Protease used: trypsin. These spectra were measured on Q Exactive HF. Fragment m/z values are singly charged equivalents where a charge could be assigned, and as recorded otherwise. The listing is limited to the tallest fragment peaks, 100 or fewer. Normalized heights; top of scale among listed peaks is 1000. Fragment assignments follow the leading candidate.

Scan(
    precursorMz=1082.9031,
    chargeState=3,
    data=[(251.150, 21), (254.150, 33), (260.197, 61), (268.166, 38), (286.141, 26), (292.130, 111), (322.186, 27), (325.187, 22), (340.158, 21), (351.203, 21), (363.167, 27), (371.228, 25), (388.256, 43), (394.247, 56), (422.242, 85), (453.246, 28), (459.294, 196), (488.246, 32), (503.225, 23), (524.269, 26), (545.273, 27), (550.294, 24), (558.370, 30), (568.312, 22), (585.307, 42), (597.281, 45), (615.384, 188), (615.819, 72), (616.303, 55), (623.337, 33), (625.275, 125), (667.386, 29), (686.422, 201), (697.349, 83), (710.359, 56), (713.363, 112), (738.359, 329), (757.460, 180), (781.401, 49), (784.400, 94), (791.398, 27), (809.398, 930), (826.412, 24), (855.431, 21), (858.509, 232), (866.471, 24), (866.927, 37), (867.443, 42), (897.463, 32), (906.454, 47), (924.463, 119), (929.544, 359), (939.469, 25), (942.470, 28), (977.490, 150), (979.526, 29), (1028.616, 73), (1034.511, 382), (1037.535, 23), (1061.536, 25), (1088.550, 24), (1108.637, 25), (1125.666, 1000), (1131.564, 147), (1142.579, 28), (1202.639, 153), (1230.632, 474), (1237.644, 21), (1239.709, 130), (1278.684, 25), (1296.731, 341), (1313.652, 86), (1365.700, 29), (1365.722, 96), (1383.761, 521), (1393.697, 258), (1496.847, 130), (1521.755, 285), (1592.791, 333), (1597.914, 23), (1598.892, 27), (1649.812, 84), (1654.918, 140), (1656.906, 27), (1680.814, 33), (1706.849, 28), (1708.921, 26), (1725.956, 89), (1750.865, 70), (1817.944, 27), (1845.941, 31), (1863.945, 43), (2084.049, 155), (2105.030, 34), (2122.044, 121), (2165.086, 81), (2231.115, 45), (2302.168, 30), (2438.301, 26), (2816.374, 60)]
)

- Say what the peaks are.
  260.197: y2 +LK
388.256: y3 +Q
459.294: y4 +A
615.384: y6 +GV
686.422: y7 +A
757.460: y8 +A
858.509: y9 +T
929.544: y10 +A
1028.616: y11 +V
1125.666: y12 +P
1239.709: y13 +N
1296.731: y14 +G
1383.761: y15 +S
1496.847: y16 +L
1654.918: y18 +GT
1725.956: y19 +A
2438.301: y26
286.141: b3 +ADV
625.275: b6 +MAH
738.359: b7 +L
809.398: b8 +A
906.454: b9 +P
977.490: b10 +A
1034.511: b11 +G
1131.564: b12 +P
1230.632: b13 +V
615.819: b13^2+
1393.697: b14 +Y
697.349: b14^2+
1521.755: b15 +Q
1592.791: b16 +A
1649.812: b17 +G
1750.865: b18 +T
1863.945: b19 +L
2122.044: b22 +SGN
1061.536: b22^2+
371.228: y3-17
1108.637: y12-17
1708.921: y19-17
866.927: b18-18^2+
1845.941: b19-18
2105.030: b22-17
597.281: a6
781.401: a8
1202.639: a13
1365.700: a14
251.150: HL internal
254.150: GPV internal
268.166: PVA internal
292.130: YQ internal
322.186: AHL internal
325.187: AGPV internal
363.167: YQA internal
422.242: PAGPV internal
585.307: PAGPVY internal

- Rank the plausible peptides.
  * ADVMAHLAPAGPVYQAGTLSGNPVATAAGVAQLK, confident

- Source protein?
  Glutamate-1-semialdehyde 2,1-aminomutase (hemL2, A0ABY3Z3R8), residues 286 to 319.